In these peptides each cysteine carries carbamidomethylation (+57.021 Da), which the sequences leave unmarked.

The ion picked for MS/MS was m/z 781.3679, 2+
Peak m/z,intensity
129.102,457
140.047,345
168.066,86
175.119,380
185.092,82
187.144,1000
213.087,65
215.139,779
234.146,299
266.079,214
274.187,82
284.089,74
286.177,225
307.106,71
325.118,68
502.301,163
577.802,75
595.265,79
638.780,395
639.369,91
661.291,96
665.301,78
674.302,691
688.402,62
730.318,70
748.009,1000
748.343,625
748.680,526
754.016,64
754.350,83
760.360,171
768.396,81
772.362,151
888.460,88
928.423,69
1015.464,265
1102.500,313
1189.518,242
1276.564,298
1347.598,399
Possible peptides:
#1 TLASSSSCEHEVVR - 0.99
Mods: only the fixed ones; Elemental formula: C62H104N20O25S; Calculated mass: 1560.7202 Da; Mass error: +0.7 ppm; Share of listed intensity explained: 56%; Neutral mass: 1560.721 Da
Annotated peaks:
175.119: y1
274.187: y2
502.301: y4
639.369: y5
768.396: y6
928.423: y7
1015.464: y8
1102.500: y9
1189.518: y10
595.265: y10²⁺
1276.564: y11
638.780: y11²⁺
1347.598: y12
674.302: y12²⁺
215.139: b2
286.177: b3
665.301: y12-H2O²⁺
187.144: a2
772.362: precursor-H2O²⁺

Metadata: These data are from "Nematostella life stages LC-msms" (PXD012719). The sample is from Nematostella vectensis. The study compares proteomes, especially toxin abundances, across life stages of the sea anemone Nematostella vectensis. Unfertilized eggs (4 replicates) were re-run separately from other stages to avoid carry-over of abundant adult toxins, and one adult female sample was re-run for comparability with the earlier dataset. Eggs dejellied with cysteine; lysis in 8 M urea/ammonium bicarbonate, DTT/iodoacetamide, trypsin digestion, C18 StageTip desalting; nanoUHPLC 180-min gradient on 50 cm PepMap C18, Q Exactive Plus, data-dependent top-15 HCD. The digest was prepared with trypsin. Fragmentation = HCD.